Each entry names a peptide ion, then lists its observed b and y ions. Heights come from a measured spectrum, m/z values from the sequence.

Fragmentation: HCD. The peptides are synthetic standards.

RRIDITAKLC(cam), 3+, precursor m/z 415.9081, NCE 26
179.048|89.8 "y1+"
271.164|100.0 "b4++"
292.133|14.7 "y2+"
413.748|14.9 "b7++"
477.796|98.2 "b8++"
534.338|35.9 "b9++"
592.312|11.0 "y5+"
705.396|10.5 "y6+"

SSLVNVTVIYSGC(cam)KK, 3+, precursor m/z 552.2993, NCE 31
147.113|19.7 "y1+"
175.071|43.9 "b2+"
275.208|3.8 "y2+"
288.155|26.0 "b3+"
371.681|8.5 "y6++"
387.224|3.8 "b4+"
428.223|10.7 "y7++"
435.238|2.3 "y3+"
477.758|3.8 "y8++"
492.260|14.1 "y4+"
501.267|2.3 "b5+"
528.281|40.0 "y9++"
577.816|23.5 "y10++"
579.292|45.2 "y5+"
600.335|2.6 "b6+"
634.837|93.9 "y11++"
684.371|100.0 "y12++"
740.913|39.4 "y13++"
742.355|89.8 "y6+"
784.429|10.0 "y14++"
855.439|96.3 "y7+"
954.508|51.2 "y8+"
1055.555|85.4 "y9+"
1154.624|11.5 "y10+"
1268.667|13.2 "y11+"

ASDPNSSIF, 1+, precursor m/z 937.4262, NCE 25
274.103|2.0 "b3+"
279.170|0.8 "y2+"
371.156|2.4 "b4+"
485.199|12.9 "b5+"
567.277|1.0 "y5+"
572.231|32.5 "b6+"
659.263|64.3 "b7+"
664.330|68.5 "y6+"
772.347|100.0 "b8+"
779.357|11.5 "y7+"
866.389|0.5 "y8+"

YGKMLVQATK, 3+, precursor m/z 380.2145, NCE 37
147.113|100.0 "y1+"
248.160|56.2 "y2+"
319.198|37.7 "y3+"
349.187|14.3 "b3+"
447.256|16.7 "y4+"
480.228|30.0 "b4+"
546.325|15.2 "y5+"
593.312|17.8 "b5+"
659.409|3.5 "y6+"
790.449|9.6 "y7+"

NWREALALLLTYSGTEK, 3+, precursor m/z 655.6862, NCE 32
147.113|31.6 "y1+"
276.155|5.9 "y2+"
377.203|9.7 "y3+"
385.701|4.7 "b6++"
421.219|11.8 "b7++"
434.225|13.9 "y4+"
477.761|19.2 "b8++"
521.257|31.3 "y5+"
641.369|6.5 "b11++"
657.310|11.3 "b5+"
684.320|49.5 "y6+"
770.394|16.9 "b6+"
785.368|94.0 "y7+"
841.432|83.9 "b7+"
898.452|65.8 "y8+"
954.516|100.0 "b8+"
1011.536|21.8 "y9+"
1067.600|40.8 "b9+"

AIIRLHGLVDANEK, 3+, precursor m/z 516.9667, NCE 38
147.113|88.8 "y1+"
185.128|26.1 "b2+"
276.155|25.4 "y2+"
298.213|2.5 "b3+"
352.732|32.6 "b6++"
381.243|100.0 "b7++"
390.198|20.4 "y3+"
437.785|29.6 "b8++"
454.314|31.8 "b4+"
461.235|35.3 "y4+"
487.319|8.9 "b9++"
491.751|4.8 "y9++"
544.832|53.0 "b10++"
567.398|23.3 "b5+"
576.262|33.9 "y5+"
580.351|7.4 "b11++"
675.331|29.9 "y6+"
682.886|24.1 "y12++"
704.457|16.9 "b6+"
739.428|5.8 "y13++"
761.478|33.1 "b7+"
788.415|5.9 "y7+"
845.436|16.6 "y8+"
874.562|8.4 "b8+"
1088.657|5.3 "b10+"

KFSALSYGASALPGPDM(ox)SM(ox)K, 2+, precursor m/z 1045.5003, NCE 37
147.113|9.7 "y1+"
276.171|26.3 "b2+"
294.148|17.3 "y2+"
363.203|18.8 "b3+"
381.180|17.9 "y3+"
434.240|10.7 "b4+"
528.216|17.6 "y4+"
547.324|36.5 "b5+"
634.356|15.0 "b6+"
854.441|11.2 "b8+"
894.370|100.0 "y8+"
925.478|18.5 "b9+"
1007.454|19.3 "y9+"
1012.510|20.5 "b10+"
1083.547|30.8 "b11+"
1196.631|43.1 "b12+"

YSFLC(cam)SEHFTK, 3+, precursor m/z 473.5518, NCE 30
147.113|19.8 "y1+"
248.160|13.5 "y2+"
251.103|24.6 "b2+"
374.685|1.4 "y6++"
395.229|14.5 "y3+"
454.700|45.6 "y7++"
511.242|45.3 "y8++"
532.288|21.8 "y4+"
584.776|32.3 "y9++"
628.292|35.7 "y10++"
748.362|44.7 "y6+"
908.393|100.0 "y7+"
1021.477|35.9 "y8+"